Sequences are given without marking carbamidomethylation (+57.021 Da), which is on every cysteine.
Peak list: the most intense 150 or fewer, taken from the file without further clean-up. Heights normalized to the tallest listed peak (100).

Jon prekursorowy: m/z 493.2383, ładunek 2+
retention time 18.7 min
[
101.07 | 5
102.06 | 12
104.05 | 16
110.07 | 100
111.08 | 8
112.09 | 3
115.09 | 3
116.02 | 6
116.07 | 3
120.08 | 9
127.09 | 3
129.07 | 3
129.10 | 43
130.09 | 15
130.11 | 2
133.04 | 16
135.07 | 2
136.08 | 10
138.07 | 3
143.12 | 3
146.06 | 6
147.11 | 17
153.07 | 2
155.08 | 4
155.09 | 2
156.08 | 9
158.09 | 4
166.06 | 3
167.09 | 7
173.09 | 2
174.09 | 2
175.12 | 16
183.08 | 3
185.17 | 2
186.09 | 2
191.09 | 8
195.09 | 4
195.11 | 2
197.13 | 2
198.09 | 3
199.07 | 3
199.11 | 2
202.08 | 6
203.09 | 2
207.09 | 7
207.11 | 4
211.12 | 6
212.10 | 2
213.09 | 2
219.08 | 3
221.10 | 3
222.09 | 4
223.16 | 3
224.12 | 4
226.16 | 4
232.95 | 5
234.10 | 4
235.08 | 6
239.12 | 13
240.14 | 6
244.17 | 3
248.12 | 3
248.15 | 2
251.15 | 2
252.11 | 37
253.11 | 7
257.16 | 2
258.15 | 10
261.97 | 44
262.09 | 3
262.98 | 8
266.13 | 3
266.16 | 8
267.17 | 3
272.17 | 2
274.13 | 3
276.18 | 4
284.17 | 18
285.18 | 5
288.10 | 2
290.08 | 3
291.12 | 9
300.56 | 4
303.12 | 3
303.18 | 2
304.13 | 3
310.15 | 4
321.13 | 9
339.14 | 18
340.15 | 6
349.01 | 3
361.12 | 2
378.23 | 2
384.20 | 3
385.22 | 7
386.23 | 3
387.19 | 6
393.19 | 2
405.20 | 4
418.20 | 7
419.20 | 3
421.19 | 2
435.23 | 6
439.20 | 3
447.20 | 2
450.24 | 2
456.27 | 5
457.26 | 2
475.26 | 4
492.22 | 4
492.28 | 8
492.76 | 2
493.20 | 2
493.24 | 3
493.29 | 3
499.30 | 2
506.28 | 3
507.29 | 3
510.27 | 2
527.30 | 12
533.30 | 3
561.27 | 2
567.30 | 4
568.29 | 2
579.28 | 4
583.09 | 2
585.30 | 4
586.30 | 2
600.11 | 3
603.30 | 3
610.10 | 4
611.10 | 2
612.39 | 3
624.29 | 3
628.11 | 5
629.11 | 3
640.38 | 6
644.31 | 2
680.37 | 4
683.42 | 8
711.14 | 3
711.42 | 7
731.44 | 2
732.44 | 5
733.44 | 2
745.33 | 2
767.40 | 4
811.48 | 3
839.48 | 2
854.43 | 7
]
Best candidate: MSSFKEEK, probability 90%
Modifications: none
Calculated monoisotopic mass: 984.4586 Da
Precursor mass error: +3.5 ppm
Explained intensity: 19%
Bonds covered: 6 of 7
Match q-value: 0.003
Residues whose order the peaks leave open: none
Fragment ions: 102.06 (imm E), 104.05 (imm M), 120.08 (imm F), 129.10 (y1-H2O), 130.09 (y1-NH3), 130.11 (y1-H2O isotope), 147.11 (y1), 191.09 (a2), 219.08 (b2), 258.15 (y2-H2O), 288.10 (b3-H2O), 384.20 (y6^2+), 387.19 (y3-H2O), 405.20 (y3), 533.30 (y4), 680.37 (y5), 767.40 (y6), 854.43 (y7)

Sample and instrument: Species: Homo sapiens. Sample conditions: strain: HEK293T; material: nuclear fraction; extract: anti-SFPQ immunoprecipitation. The peptides result from digestion with trypsin. Mass spectrometer LTQ Orbitrap Elite, fragmentation HCD.